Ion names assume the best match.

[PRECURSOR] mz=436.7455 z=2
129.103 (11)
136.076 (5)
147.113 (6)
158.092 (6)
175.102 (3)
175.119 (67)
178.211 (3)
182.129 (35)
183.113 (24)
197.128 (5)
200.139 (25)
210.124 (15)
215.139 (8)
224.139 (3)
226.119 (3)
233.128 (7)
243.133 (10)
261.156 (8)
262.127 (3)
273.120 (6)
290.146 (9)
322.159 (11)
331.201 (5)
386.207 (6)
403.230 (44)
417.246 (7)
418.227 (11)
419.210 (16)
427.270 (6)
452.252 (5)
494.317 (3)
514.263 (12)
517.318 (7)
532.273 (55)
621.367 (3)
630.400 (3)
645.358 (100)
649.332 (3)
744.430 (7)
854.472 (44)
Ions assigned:
m/z 175.119: y1 +R
m/z 290.146: y2 +D
m/z 403.230: y3 +L
m/z 532.273: y4 +E
m/z 645.358: y5 +L
m/z 744.430: y6 +V
m/z 158.092: y1-NH3
m/z 273.120: y2-NH3
m/z 386.207: y3-NH3
m/z 514.263: y4-H2O
m/z 210.124: b2-H2O
m/z 452.252: b4-H2O
m/z 200.139: a2
m/z 215.139: LE-CO internal
m/z 243.133: LE internal
Best hit: QVLELDR (very high)
Modified residues: none
Intensity explained: 62%
Cleavages seen: 6 of 6
Measured neutral mass: 871.476 Da
Order not shown by the fragments: none

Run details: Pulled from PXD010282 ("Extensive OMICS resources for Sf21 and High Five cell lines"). Organisms in this study: Spodoptera frugiperda and Trichoplusia ni. The digestion used trypsin. Fragment peaks have been charge-reduced to 1+ wherever their charge could be determined.